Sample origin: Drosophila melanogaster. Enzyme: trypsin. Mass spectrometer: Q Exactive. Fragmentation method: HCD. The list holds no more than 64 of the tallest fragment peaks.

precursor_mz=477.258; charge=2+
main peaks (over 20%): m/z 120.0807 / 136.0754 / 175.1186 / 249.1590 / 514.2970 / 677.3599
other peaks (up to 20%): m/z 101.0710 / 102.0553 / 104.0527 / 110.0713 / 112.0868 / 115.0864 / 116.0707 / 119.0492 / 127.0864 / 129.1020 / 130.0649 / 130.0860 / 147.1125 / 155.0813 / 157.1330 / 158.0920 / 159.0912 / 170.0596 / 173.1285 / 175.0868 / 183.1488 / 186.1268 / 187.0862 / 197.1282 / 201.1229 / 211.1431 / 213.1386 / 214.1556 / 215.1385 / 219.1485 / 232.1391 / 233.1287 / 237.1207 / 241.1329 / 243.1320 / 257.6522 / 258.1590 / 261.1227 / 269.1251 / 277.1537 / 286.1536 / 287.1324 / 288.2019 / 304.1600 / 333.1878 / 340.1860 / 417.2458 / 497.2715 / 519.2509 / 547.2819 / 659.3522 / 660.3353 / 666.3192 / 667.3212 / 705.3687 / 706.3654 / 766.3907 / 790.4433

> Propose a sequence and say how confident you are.
  YLYPLER (99%)

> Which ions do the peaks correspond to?
102.0553 is Imm-E, 112.0868 is Imm-R-NH3, 136.0754 is Imm-Y, 158.0920 is y1-NH3, 175.1186 is y1, 183.1488 is int PL-CO, 211.1431 is int PL, 215.1385 is int LE-CO, 233.1287 is int YP-CO, 243.1320 is int LE, 249.1590 is a2, 257.6522 is y4 2+, 261.1227 is int YP, 277.1537 is b2, 286.1536 is y2-H2O, 287.1324 is y2-NH3, 304.1600 is y2, 340.1860 is int PLE, 417.2458 is y3, 497.2715 is y4-NH3, 514.2970 is y4, 659.3522 is y5-H2O, 660.3353 is y5-NH3, 677.3599 is y5, 790.4433 is y6

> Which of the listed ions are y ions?
y1, y2, y3, y4, y5 and y6.

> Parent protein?
FACT complex subunit Ssrp1 (Ssrp, Q05344), residues 351 to 357.

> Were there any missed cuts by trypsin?
None were missed.